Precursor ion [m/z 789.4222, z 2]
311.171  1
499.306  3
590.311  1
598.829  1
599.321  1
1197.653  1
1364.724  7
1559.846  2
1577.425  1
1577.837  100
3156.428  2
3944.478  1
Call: AAAPAPTAVEAERPAR, good
Mods: none; Molecular formula: C67H112N22O22; Theoretical neutral mass: 1576.8322 Da; Error: -1.5 ppm; Share of listed intensity explained: 93%; Backbone bonds with an ion: 4 of 15; Source protein: DEAD-box ATP-dependent RNA helicase RhpA (rhlB, A0A0H3C8I9); Protein positions: 459-474; Observed mass: 1576.830 Da; Order not shown by the fragments: P6-E12, R13-R16
Matched peaks:
311.171: b4
499.306: y4
590.311: y11-NH3 2+
598.829: y11 2+
1364.724: y13
1577.837: prec

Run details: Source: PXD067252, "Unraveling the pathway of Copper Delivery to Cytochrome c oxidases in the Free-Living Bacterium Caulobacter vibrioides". The biological material was derived from Caulobacter vibrioides NA1000. The digest was prepared with trypsin. MS used: timsTOF Pro.